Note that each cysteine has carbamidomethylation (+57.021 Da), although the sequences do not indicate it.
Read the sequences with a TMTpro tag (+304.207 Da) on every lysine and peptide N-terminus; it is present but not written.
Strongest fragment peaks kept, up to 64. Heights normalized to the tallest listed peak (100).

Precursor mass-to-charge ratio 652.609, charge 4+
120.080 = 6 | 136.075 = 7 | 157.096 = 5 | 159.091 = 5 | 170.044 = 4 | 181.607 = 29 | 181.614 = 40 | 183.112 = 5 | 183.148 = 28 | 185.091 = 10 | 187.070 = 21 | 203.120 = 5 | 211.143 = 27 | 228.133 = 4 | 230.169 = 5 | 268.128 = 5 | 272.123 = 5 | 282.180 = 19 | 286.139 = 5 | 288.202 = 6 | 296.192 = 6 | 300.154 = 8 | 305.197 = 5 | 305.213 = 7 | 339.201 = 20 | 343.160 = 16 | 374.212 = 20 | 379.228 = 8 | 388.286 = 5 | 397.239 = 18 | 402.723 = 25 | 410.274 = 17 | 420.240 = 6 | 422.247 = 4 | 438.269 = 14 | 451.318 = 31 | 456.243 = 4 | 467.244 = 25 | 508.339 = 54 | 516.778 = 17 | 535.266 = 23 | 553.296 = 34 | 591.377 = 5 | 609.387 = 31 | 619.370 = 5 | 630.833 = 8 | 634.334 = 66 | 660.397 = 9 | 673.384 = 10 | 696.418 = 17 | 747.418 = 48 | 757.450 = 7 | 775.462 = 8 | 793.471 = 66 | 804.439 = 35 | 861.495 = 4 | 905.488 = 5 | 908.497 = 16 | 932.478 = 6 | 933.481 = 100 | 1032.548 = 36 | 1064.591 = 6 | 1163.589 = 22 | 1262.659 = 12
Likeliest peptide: DDVIGEVMVPLAGVDPSTGK (confidence 99%)
Mods: only the fixed ones | Molecular formula: C102[13C]14H193N23[15N]4O37S | Bonds covered: 16 of 19 | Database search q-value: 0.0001 | Protein's organism: Homo sapiens | Observed mass: 2606.407 Da | Order not shown by the fragments: P10-A12, G13-V14
Assignments: {"157.096": "GV internal", "183.148": "PL-CO internal", "185.091": "PS internal", "187.070": "GE internal", "211.143": "PL internal", "228.133": "AGV internal", "268.128": "GEV-H2O internal", "272.123": "GVD internal", "282.180": "PLA internal", "286.139": "GEV internal", "296.192": "y3-H2O^2", "300.154": "IGE internal", "305.197": "y3^2", "305.213": "tag ion", "339.201": "PLAG internal", "343.160": "AGVD internal", "397.239": "y5^2", "420.240": "b1", "438.269": "PLAGV internal", "451.318": "y1", "508.339": "y2", "535.266": "b2", "553.296": "PLAGVD internal", "591.377": "y3-H2O", "609.387": "y3", "634.334": "b3", "673.384": "y11^2", "696.418": "y4", "747.418": "b4", "775.462": "y5-H2O", "793.471": "y5", "804.439": "b5", "905.488": "a6", "908.497": "y6", "933.481": "b6", "1032.548": "b7", "1064.591": "y8", "1163.589": "b8", "1262.659": "b9"}

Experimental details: The specimen is from Homo sapiens. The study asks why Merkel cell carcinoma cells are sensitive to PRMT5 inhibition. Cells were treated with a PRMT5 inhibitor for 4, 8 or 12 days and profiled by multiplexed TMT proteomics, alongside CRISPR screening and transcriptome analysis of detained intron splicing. Sample details: material: Merkel cell carcinoma cells. Digestion was done with trypsin. Spectra were recorded on Orbitrap Eclipse using HCD fragmentation.